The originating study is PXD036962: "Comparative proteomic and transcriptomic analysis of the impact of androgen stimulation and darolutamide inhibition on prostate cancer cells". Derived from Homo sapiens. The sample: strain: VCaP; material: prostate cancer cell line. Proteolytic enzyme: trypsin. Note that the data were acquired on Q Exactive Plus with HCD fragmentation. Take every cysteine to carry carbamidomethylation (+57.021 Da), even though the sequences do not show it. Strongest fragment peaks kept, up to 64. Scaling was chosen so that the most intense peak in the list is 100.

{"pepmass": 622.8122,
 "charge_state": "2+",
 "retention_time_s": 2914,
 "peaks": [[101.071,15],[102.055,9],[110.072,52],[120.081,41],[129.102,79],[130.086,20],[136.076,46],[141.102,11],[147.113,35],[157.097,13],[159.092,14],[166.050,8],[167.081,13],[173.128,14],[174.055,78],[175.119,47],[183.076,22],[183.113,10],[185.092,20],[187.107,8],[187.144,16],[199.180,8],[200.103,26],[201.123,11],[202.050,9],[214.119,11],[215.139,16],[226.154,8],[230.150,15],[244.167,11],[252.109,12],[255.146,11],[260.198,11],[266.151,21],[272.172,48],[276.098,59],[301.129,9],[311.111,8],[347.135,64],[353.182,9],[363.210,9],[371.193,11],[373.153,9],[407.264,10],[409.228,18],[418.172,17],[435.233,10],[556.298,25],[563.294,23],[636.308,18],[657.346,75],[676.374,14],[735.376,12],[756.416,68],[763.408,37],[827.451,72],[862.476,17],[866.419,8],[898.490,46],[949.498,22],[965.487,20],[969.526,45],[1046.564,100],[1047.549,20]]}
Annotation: y1 175.119; y2 272.172; y3 409.228; y4 556.298; y5 657.346; y6 756.416; y7 827.451; y8 898.490; y9 969.526; b2 276.098; b3 347.135; b4 418.172; y2-NH3 255.146; int. VT-CO 173.128; int. VT-H2O 183.113; int. VT 201.123; int. AAA 214.119; immonium H 110.072; immonium F 120.081; immonium W 159.092
Candidate sequences:
* GW(diox)AAAVTFHPR 0.90
Theoretical neutral mass: 1243.6098 Da | Precursor mass error: +0.0 ppm | Bond coverage: 9 of 10 | Organism: Homo sapiens